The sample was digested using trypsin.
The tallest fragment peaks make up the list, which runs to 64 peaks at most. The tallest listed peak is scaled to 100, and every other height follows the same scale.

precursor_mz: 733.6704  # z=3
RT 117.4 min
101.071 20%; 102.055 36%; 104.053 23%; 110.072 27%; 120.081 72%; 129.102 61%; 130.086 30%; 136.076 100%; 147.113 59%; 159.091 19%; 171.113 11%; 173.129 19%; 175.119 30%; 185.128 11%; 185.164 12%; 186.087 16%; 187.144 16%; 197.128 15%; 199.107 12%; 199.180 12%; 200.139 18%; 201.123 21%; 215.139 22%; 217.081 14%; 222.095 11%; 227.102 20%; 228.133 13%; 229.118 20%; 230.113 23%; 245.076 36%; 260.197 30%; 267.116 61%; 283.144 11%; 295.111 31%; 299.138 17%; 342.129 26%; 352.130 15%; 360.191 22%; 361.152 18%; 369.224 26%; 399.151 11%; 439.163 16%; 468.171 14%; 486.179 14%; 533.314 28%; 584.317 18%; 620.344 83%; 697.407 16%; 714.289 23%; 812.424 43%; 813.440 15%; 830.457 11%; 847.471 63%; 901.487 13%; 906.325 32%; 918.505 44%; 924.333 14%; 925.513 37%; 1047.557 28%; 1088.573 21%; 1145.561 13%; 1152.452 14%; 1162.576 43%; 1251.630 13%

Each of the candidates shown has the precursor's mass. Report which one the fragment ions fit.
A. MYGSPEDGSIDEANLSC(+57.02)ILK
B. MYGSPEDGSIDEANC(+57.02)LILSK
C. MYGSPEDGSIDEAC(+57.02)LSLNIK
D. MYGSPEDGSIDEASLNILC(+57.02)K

Best fit: A
Match counts for b and y ions: 14 for A, 10 for B, 11 for C and 11 for D.

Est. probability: 0.99
Peak labels: {"102.055": "Imm-E", "104.053": "Imm-M", "129.102": "y1-H2O", "130.086": "y1-NH3", "136.076": "Imm-Y", "147.113": "y1", "173.129": "internal SI-CO", "186.087": "internal AN", "187.144": "y3^2", "199.107": "internal PE-CO", "200.139": "internal NL-CO", "201.123": "internal SI", "217.081": "internal ED-CO", "227.102": "internal PE", "228.133": "internal NL", "229.118": "internal ID", "245.076": "internal ED", "260.197": "y2", "267.116": "a2", "295.111": "b2", "342.129": "internal PED", "352.130": "b3", "361.152": "internal LSC(+57.02)", "399.151": "internal PEDG", "439.163": "b4", "486.179": "internal PEDGS", "533.314": "y4", "620.344": "y5", "847.471": "y7", "901.487": "y8-NH3", "906.325": "b9-H2O", "918.505": "y8", "924.333": "b9", "1047.557": "y9", "1145.561": "y10-NH3", "1152.452": "b11", "1162.576": "y10"}